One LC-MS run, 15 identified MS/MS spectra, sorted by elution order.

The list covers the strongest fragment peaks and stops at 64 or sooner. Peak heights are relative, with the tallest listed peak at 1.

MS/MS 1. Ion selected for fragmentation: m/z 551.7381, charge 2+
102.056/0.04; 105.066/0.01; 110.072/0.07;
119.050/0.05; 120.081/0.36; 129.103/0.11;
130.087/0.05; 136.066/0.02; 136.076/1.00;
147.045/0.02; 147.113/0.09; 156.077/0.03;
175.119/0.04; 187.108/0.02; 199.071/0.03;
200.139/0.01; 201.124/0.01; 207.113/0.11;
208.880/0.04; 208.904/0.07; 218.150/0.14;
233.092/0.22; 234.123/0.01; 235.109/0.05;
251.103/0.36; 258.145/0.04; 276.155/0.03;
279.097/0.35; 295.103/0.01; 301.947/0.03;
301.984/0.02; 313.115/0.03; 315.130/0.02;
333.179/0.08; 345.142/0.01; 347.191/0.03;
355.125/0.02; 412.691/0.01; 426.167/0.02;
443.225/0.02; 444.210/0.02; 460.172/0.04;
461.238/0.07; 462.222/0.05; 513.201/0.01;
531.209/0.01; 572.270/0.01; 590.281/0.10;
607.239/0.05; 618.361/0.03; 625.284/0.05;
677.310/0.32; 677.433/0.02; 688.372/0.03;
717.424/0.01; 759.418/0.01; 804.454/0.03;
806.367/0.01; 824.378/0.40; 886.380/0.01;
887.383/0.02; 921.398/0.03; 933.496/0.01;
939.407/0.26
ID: YDFSEQDAK (prob. 99%)
Neutral mass: 1101.462 Da; Order taken from the database: none
Peak identities: 147.113 (y1), 218.150 (y2), 333.179 (y3), 461.238 (y4), 590.281 (y5), 677.310 (y6), 824.378 (y7), 412.691 (y7²⁺), 939.407 (y8), 279.097 (b2), 426.167 (b3), 513.201 (b4), 129.103 (y1-H2O), 130.087 (y1-NH3), 200.139 (y2-H2O), 201.124 (y2-NH3), 443.225 (y4-H2O), 444.210 (y4-NH3), 572.270 (y5-H2O), 806.367 (y7-H2O), 921.398 (y8-H2O), 251.103 (a2), 207.113 (int FS-CO), 235.109 (int FS), 315.130 (int QDA), 345.142 (int SEQ), 102.056 (imm E), 120.081 (imm F), 136.076 (imm Y)

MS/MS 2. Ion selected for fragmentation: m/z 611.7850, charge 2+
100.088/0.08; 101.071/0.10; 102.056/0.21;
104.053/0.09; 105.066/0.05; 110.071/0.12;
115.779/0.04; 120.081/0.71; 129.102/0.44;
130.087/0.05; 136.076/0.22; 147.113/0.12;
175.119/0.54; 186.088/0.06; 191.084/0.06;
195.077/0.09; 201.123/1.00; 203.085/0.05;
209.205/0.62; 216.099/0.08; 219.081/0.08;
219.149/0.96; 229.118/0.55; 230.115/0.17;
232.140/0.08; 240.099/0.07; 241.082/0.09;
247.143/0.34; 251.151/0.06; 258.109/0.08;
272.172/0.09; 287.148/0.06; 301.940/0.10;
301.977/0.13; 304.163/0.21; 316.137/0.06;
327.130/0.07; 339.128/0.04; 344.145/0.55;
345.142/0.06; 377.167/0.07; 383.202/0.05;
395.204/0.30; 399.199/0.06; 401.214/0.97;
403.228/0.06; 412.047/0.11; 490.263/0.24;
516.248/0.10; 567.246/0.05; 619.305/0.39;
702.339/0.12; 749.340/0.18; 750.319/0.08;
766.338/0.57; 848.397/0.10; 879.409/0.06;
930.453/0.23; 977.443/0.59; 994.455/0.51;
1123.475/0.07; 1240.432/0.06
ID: VEDIM(+15.99)ESVER (prob. 99%)
Neutral mass: 1221.555 Da; Order taken from the database: none
Peak identities: 175.119 (y1), 304.163 (y2), 403.228 (y3), 490.263 (y4), 619.305 (y5), 766.338 (y6), 879.409 (y7), 994.455 (y8), 1123.475 (y9), 229.118 (b2), 344.145 (b3), 702.339 (y6-CH4SO), 930.453 (y8-CH4SO), 977.443 (y8-NH3), 201.123 (a2), 102.056 (imm E), 104.053 (imm M)

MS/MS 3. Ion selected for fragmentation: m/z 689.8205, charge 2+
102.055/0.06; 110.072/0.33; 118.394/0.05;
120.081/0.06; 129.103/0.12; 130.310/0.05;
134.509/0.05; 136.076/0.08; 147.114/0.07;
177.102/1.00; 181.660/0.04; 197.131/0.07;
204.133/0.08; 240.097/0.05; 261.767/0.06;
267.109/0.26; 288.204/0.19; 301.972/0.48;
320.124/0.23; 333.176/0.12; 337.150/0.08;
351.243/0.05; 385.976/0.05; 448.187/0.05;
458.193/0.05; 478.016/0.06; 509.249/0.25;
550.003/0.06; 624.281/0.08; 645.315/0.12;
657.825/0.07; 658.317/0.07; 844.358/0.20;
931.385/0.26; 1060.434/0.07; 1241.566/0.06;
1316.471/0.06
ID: HEEYGAM(+15.99)LVEGK (prob. 90%)
Neutral mass: 1377.626 Da; Order taken from the database: E3-V9
Peak identities: 147.114 (y1), 204.133 (y2), 333.176 (y3), 1241.566 (y11), 267.109 (b2), 129.103 (y1-H2O), 102.055 (imm E), 110.072 (imm H), 136.076 (imm Y)

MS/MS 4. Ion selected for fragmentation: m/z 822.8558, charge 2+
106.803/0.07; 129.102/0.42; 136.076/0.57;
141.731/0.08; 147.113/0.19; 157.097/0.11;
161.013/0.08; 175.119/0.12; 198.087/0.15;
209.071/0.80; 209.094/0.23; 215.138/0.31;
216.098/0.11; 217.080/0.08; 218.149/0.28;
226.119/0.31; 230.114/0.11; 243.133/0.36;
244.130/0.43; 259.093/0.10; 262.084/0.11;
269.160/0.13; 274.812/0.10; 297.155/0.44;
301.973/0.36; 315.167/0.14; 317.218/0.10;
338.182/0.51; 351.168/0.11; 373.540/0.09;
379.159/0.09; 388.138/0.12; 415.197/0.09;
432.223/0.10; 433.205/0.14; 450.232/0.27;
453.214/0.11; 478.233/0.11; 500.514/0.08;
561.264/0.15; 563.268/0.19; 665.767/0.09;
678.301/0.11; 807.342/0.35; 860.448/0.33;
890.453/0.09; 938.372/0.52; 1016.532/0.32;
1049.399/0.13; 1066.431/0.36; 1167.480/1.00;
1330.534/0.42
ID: VGSAYTQMEDTDEAK (prob. 99%)
Neutral mass: 1643.697 Da; Order taken from the database: V1-G2, T11-E13
Peak identities: 147.113 (y1), 218.149 (y2), 563.268 (y5), 678.301 (y6), 807.342 (y7), 938.372 (y8), 1066.431 (y9), 1167.480 (y10), 1330.534 (y11), 665.767 (y11²⁺), 157.097 (b2), 244.130 (b3), 315.167 (b4), 478.233 (b5), 1049.399 (y9-NH3), 226.119 (b3-H2O), 297.155 (b4-H2O), 561.264 (b6-H2O), 129.102 (a2), 450.232 (a5), 198.087 (int GSA-H2O), 216.098 (int GSA), 217.080 (int DT), 230.114 (int TQ), 379.159 (int GSAY), 136.076 (imm Y)

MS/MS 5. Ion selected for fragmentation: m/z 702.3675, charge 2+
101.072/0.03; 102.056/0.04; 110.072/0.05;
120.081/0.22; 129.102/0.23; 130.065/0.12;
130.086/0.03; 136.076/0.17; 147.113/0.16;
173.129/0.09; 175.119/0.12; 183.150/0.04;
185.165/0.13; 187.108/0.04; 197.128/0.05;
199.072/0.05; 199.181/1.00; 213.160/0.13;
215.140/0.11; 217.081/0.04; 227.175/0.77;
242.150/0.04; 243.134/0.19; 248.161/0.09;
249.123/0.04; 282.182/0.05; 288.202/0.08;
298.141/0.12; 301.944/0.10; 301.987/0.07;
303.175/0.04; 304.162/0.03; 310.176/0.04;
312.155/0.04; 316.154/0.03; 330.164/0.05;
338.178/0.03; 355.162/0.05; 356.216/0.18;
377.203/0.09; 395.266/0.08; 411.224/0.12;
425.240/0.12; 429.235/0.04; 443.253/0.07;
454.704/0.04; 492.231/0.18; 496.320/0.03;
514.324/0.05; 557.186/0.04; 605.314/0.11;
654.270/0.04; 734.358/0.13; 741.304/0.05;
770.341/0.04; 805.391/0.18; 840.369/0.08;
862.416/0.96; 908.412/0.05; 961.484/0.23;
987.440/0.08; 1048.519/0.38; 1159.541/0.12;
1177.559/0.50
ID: ILESVGAEIDETK (prob. 99%)
Neutral mass: 1402.720 Da; Order taken from the database: none
Peak identities: 147.113 (y1), 248.161 (y2), 377.203 (y3), 492.231 (y4), 605.314 (y5), 734.358 (y6), 805.391 (y7), 862.416 (y8), 961.484 (y9), 1048.519 (y10), 1177.559 (y11), 227.175 (b2), 356.216 (b3), 443.253 (b4), 129.102 (y1-H2O), 130.086 (y1-NH3), 1159.541 (y11-H2O), 425.240 (b4-H2O), 199.181 (a2), 187.108 (int SV), 199.072 (int ES-H2O), 215.140 (int LE-CO), 217.081 (int ES), 243.134 (int LE), 312.155 (int LES-H2O), 330.164 (int LES), 429.235 (int LESV), 102.056 (imm E)

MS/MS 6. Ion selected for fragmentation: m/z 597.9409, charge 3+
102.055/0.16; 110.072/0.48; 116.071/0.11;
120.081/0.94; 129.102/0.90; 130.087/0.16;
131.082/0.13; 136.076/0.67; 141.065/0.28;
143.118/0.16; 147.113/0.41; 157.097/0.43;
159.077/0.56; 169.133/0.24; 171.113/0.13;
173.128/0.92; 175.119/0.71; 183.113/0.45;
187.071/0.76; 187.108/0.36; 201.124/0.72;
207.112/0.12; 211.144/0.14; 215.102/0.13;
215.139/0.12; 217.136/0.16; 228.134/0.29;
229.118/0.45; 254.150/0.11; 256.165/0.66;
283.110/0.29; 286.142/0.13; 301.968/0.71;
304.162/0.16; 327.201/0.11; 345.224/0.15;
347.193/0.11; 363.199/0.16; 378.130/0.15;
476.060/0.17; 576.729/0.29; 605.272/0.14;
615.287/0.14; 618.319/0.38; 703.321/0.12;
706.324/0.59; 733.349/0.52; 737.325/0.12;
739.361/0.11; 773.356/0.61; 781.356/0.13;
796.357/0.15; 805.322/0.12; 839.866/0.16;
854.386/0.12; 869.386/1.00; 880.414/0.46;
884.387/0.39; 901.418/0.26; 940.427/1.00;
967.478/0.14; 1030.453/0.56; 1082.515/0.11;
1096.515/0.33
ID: LSADDFIEQGTHDTSR (prob. 99%)
Neutral mass: 1790.801 Da; Order taken from the database: A3-D4, D5-I7, G10-T11, H12-D13, T14-S15
Peak identities: 175.119 (y1), 363.199 (y3), 615.287 (y5), 773.356 (y7), 901.418 (y8), 1030.453 (y9), 703.321 (y12²⁺), 796.357 (y14²⁺), 839.866 (y15²⁺), 201.124 (b2), 884.387 (y8-NH3), 183.113 (b2-H2O), 254.150 (b3-H2O), 173.128 (a2), 378.130 (int DDF), 102.055 (imm E), 110.072 (imm H), 120.081 (imm F)
Probable second peptide in the scan: GEEFDGSEAVR/2 at m/z 598.27, with 187.071 (b2), 345.224 (y3), 618.319 (y6), 733.349 (y7), 880.414 (y8)

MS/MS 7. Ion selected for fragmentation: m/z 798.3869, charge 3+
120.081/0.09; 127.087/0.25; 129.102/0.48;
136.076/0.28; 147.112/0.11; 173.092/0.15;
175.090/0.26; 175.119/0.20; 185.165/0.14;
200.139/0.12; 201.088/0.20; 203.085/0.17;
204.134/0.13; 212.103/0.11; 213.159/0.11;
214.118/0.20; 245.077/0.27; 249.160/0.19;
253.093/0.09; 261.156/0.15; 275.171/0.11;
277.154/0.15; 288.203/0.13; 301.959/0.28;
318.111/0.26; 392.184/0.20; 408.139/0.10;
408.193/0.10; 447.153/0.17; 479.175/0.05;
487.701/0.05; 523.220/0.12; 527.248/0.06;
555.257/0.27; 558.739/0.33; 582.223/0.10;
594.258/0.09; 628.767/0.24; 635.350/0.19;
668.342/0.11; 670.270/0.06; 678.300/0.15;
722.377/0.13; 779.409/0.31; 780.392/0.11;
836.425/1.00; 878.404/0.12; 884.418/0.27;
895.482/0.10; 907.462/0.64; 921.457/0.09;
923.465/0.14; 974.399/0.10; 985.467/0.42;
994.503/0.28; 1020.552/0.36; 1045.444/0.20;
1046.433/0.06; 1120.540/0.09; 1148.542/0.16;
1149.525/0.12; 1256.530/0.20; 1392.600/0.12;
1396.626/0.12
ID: KEEEEEEAAAASVIAGGSPYSIR (prob. 99%)
Neutral mass: 2392.139 Da; Order taken from the database: K1-A8, S12-V13, P19-S21
Peak identities: 175.119 (y1), 288.203 (y2), 635.350 (y5), 722.377 (y6), 779.409 (y7), 836.425 (y8), 907.462 (y9), 1020.552 (y10), 974.399 (b8), 487.701 (b8²⁺), 1045.444 (b9), 523.220 (b9²⁺), 558.739 (b10²⁺), 594.258 (b11²⁺), 1256.530 (b12-H2O), 628.767 (b12-H2O²⁺), 678.300 (b13-H2O²⁺), 214.118 (int AAA), 136.076 (imm Y)
Probable second peptide in the scan: AMDEYTSEIFM(+15.99)GGK/2 at m/z 797.84, with 147.112 (y1), 203.085 (b2), 204.134 (y2), 261.156 (y3), 318.111 (b3), 408.193 (y4), 447.153 (b4), 555.257 (y5), 668.342 (y6), 884.418 (y8), 985.467 (y9), 1392.600 (y12)

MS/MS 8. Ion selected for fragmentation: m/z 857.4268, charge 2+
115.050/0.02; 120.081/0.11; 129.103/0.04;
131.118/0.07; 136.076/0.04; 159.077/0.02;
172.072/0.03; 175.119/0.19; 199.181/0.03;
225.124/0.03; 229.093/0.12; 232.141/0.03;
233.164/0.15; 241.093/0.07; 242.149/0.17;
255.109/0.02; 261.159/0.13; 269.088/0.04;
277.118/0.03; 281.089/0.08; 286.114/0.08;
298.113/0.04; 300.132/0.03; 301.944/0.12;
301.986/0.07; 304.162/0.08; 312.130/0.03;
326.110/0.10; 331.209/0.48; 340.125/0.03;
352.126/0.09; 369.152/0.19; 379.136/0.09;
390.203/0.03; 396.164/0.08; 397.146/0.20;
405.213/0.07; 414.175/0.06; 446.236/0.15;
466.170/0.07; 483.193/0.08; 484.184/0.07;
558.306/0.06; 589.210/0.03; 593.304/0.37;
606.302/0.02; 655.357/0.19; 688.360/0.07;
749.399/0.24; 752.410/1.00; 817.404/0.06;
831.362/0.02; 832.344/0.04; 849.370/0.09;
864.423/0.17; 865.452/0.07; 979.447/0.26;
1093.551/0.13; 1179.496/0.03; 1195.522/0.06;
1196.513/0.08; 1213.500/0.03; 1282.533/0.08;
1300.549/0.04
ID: IFEESNEIPPPWQK (prob. 90%)
Neutral mass: 1712.839 Da; Order taken from the database: I1-F2, E4-E7, P11-K14
Peak identities: 558.306 (y4), 655.357 (y5), 752.410 (y6), 261.159 (b2), 390.203 (b3), 849.370 (b7), 129.103 (y1-H2O), 831.362 (b7-H2O), 832.344 (b7-NH3), 233.164 (a2), 606.302 (int PPPWQ), 120.081 (imm F)

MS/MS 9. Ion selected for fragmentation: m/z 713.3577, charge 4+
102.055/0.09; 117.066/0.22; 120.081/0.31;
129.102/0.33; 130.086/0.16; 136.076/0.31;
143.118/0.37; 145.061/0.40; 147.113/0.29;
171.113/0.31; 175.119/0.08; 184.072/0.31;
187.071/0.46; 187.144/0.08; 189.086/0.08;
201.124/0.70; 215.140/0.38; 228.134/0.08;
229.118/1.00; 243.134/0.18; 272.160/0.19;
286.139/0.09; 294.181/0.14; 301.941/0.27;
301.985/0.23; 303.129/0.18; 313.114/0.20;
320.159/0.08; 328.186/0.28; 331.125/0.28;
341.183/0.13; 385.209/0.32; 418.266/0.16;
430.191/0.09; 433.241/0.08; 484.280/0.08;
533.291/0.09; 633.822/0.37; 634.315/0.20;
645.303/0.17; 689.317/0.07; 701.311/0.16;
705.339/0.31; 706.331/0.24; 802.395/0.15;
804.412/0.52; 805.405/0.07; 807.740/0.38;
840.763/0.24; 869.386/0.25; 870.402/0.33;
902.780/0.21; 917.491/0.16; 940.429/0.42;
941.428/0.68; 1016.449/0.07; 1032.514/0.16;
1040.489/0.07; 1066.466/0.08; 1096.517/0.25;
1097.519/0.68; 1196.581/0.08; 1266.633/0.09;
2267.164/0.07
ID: GSGEVDETGKFHLNIPHDIVGDDGTLK (prob. 90%)
Neutral mass: 2849.402 Da; Order taken from the database: G1-S2, G3-E4, D6-I15, P16-H17, G21-D22, G24-L26
Peak identities: 147.113 (y1), 418.266 (y4), 533.291 (y5), 705.339 (y7), 804.412 (y8), 917.491 (y9), 1032.514 (y10), 1266.633 (y12), 633.822 (y12²⁺), 807.740 (y22³⁺), 840.763 (y23³⁺), 902.780 (y25³⁺), 145.061 (b2), 331.125 (b4), 430.191 (b5), 645.303 (b18³⁺), 129.102 (y1-H2O), 130.086 (y1-NH3), 201.124 (y4-NH3²⁺), 184.072 (b3-H2O), 313.114 (b4-H2O), 117.066 (a2), 303.129 (a4), 272.160 (int GTL), 286.139 (int GEV), 328.186 (int DIV), 385.209 (int DIVG), 102.055 (imm E), 120.081 (imm F)

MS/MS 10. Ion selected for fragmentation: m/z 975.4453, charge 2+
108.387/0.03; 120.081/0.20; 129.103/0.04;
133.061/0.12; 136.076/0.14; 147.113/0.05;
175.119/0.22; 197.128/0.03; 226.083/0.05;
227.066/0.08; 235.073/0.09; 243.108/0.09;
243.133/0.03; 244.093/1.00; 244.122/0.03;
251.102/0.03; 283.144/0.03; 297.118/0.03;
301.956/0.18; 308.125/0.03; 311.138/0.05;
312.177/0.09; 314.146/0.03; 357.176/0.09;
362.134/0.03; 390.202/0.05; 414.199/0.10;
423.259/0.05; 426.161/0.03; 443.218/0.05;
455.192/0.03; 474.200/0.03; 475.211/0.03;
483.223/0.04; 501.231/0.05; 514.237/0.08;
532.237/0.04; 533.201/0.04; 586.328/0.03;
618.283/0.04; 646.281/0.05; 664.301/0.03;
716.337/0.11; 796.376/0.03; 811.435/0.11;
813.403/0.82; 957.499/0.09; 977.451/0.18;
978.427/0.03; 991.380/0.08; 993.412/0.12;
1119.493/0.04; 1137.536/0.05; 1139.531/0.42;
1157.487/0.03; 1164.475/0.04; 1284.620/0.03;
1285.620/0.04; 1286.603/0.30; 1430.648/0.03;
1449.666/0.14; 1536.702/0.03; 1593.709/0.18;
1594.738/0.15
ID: DQIGSYFYYPTTAMHR (prob. 99%)
Neutral mass: 1948.876 Da; Order taken from the database: D1-Q2, P10-A13
Peak identities: 175.119 (y1), 312.177 (y2), 443.218 (y3), 813.403 (y7), 1139.531 (y9), 1286.603 (y10), 1449.666 (y11), 1536.702 (y12), 1593.709 (y13), 244.093 (b2), 357.176 (b3), 414.199 (b4), 501.231 (b5), 664.301 (b6), 796.376 (y7-NH3), 226.083 (b2-H2O), 227.066 (b2-NH3), 483.223 (b5-H2O), 646.281 (b6-H2O), 1119.493 (b9-H2O), 251.102 (int SY), 283.144 (int YF-CO), 308.125 (int GSY), 311.138 (int YF), 455.192 (int GSYF), 474.200 (int YFY), 120.081 (imm F), 136.076 (imm Y)

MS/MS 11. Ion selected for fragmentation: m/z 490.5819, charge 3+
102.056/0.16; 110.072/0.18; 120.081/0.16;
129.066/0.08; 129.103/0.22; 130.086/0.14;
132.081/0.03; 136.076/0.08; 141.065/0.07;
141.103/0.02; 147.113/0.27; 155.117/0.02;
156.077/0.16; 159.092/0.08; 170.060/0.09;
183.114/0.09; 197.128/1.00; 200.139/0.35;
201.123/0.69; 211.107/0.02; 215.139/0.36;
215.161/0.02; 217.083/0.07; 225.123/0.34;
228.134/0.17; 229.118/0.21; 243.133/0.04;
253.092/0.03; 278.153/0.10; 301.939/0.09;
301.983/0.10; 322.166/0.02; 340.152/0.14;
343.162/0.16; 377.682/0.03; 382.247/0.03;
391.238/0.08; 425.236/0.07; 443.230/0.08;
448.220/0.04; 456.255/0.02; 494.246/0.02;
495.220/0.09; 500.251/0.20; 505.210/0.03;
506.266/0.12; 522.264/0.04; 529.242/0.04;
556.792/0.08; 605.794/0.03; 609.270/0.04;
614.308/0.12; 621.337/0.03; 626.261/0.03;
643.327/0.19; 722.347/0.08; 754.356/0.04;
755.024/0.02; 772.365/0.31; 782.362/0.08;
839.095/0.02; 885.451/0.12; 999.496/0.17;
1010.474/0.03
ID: ELDINIEHDLMK (prob. 99%)
Neutral mass: 1468.724 Da; Order taken from the database: E1-L2
Peak identities: 147.113 (y1), 278.153 (y2), 391.238 (y3), 506.266 (y4), 643.327 (y5), 322.166 (y5²⁺), 772.365 (y6), 885.451 (y7), 443.230 (y7²⁺), 999.496 (y8), 500.251 (y8²⁺), 556.792 (y9²⁺), 614.308 (y10²⁺), 243.133 (b2), 129.103 (y1-H2O), 130.086 (y1-NH3), 754.356 (y6-H2O), 377.682 (y6-H2O²⁺), 605.794 (y10-NH3²⁺), 225.123 (b2-H2O), 340.152 (b3-H2O), 102.056 (a1), 215.139 (a2), 200.139 (int IN-CO), 201.123 (int LD-CO), 228.134 (int IN), 229.118 (int LD), 253.092 (int HD), 343.162 (int DIN), 495.220 (int IEHD), 110.072 (imm H)

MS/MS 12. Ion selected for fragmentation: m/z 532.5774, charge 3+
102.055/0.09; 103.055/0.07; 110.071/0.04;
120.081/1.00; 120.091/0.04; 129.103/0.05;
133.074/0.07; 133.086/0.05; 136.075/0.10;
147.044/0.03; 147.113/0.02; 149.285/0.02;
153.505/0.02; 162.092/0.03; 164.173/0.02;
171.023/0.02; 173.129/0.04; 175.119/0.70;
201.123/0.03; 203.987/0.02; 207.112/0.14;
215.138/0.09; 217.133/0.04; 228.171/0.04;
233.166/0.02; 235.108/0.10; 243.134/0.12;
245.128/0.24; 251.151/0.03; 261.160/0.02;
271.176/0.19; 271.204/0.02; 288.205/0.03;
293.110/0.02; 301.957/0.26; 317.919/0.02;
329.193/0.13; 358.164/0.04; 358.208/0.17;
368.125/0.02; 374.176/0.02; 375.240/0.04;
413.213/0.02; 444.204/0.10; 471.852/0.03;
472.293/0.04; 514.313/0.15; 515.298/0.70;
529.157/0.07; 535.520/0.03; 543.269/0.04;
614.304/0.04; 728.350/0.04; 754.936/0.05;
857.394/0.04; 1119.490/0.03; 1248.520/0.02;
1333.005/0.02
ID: FSLEDFENAVC(+57.02)HK (prob. 99%)
Neutral mass: 1594.710 Da; Order taken from the database: F1-S2, D5-F6, C11-H12
Peak identities: 147.113 (y1), 444.204 (y3), 543.269 (y4), 614.304 (y5), 728.350 (y6), 857.394 (y7), 1119.490 (y9), 1248.520 (y10), 235.108 (b2), 129.103 (y1-H2O), 207.112 (a2), 102.055 (imm E), 110.071 (imm H), 120.081 (imm F)

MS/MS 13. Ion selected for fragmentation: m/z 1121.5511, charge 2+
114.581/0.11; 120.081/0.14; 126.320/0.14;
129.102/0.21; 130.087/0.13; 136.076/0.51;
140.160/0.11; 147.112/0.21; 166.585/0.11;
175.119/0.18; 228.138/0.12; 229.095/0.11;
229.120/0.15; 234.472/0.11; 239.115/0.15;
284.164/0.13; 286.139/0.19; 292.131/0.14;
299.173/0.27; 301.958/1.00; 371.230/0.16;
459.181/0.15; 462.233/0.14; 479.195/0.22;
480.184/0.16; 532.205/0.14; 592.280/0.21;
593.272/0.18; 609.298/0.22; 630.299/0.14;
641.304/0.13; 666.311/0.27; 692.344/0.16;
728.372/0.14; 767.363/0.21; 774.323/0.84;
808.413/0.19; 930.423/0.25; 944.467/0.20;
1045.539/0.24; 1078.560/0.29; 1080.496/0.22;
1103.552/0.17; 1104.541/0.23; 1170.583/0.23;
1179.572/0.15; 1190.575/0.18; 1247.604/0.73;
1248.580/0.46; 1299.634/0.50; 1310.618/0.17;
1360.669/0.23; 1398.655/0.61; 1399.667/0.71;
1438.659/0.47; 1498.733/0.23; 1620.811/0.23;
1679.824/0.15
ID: LGQYTQLGTTVDDAIGEAFDK (prob. 90%)
Protein's organism: Arabidopsis thaliana; Neutral mass: 2241.088 Da; Order taken from the database: L1-Q3, Q6-L7, G8-T10, D12-I15, E17-D20
Peak identities: 147.112 (y1), 609.298 (y5), 666.311 (y6), 1080.496 (y10), 1179.572 (y11), 1438.659 (y14), 1679.824 (y16), 299.173 (b3), 462.233 (b4), 129.102 (y1-H2O), 130.087 (y1-NH3), 767.363 (y15-H2O²⁺), 944.467 (b9-H2O), 1045.539 (b10-H2O), 120.081 (imm F), 136.076 (imm Y)

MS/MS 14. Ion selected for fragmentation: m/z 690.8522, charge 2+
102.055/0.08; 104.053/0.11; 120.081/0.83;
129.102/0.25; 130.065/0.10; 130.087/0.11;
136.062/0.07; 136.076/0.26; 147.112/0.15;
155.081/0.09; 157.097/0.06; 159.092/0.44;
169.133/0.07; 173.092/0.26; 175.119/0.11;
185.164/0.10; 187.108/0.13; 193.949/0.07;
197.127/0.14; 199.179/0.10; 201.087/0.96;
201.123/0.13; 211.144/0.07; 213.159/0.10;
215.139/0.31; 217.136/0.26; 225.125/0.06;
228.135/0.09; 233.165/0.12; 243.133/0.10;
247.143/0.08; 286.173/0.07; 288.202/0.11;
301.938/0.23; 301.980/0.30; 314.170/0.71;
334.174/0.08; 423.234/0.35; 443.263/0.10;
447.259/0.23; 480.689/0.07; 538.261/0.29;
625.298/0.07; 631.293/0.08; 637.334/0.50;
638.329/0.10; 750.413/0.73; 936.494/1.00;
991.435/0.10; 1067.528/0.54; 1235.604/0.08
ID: AEIMWLVDTFR (prob. 99%)
Neutral mass: 1379.690 Da; Order taken from the database: A1-E2, T9-F10
Peak identities: 175.119 (y1), 423.234 (y3), 538.261 (y4), 637.334 (y5), 750.413 (y6), 936.494 (y7), 1067.528 (y8), 201.087 (b2), 314.170 (b3), 631.293 (b5), 173.092 (a2), 286.173 (a3), 185.164 (int LV-CO), 213.159 (int LV), 215.139 (int EI-CO), 225.125 (int EI-H2O), 243.133 (int EI), 102.055 (imm E), 104.053 (imm M), 120.081 (imm F), 159.092 (imm W)

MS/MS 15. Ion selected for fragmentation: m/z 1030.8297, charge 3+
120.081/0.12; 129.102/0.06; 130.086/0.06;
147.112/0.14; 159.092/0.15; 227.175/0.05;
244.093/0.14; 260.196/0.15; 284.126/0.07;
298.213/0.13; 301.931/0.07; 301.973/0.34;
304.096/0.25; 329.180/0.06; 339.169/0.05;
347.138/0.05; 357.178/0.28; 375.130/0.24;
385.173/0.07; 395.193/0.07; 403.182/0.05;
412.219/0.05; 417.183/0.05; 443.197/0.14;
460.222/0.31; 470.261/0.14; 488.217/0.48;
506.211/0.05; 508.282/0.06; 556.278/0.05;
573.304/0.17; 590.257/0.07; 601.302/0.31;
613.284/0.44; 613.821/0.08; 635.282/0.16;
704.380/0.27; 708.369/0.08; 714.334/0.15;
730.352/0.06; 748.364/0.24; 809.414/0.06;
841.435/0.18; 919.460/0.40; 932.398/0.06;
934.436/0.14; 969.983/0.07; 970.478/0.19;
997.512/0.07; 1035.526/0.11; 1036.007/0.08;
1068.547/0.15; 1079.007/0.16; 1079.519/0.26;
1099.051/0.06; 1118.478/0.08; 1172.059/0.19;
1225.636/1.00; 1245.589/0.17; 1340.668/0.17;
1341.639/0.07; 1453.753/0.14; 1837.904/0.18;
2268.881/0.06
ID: MGDALLFWSMTPDATLDPSSLHGGC(+57.02)AVIK (prob. 99%)
Protein's organism: Arabidopsis thaliana; Neutral mass: 3089.467 Da; Order taken from the database: M1-D3, S9-M10, P12-T15, P18-L21, G23-V27
Peak identities: 147.112 (y1), 260.196 (y2), 704.380 (y7), 841.435 (y8), 1225.636 (y12), 1340.668 (y13), 1453.753 (y14), 1837.904 (y18), 919.460 (y18²⁺), 969.983 (y19²⁺), 1079.007 (y21²⁺), 1172.059 (y22²⁺), 1245.589 (y23²⁺), 304.096 (b3), 375.130 (b4), 488.217 (b5), 601.302 (b6), 748.364 (b7), 934.436 (b8), 129.102 (y1-H2O), 130.086 (y1-NH3), 573.304 (y5-NH3), 556.278 (y11-NH3²⁺), 730.352 (b7-H2O), 347.138 (a4), 460.222 (a5), 227.175 (int LL), 244.093 (int GDA), 284.126 (int PDA), 298.213 (int ALL), 357.178 (int GDAL), 385.173 (int TPDA), 417.183 (int SMTP), 613.284 (int PDATLD), 120.081 (imm F), 159.092 (imm W)

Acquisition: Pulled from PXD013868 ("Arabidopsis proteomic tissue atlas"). The specimen is from Arabidopsis thaliana. Sample details: strain: Columbia-0; genotype: wild type. The enzyme used for digestion was trypsin. MS/MS on Q Exactive HF, fragmentation by HCD.